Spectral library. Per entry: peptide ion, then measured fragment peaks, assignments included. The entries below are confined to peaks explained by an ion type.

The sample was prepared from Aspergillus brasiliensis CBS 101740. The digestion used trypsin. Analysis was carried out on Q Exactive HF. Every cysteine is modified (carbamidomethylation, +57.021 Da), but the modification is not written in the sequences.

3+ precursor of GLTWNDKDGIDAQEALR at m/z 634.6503
143.118 ... 84 a2
159.092 ... 51 W immonium
171.113 ... 48 b2
175.119 ... 59 y1
488.283 ... 50 y4
599.306 ... 36 y5-NH3
616.339 ... 34 y5
687.381 ... 50 y6
802.403 ... 100 y7
972.505 ... 64 y9
1087.526 ... 57 y10
ID confidence: near certain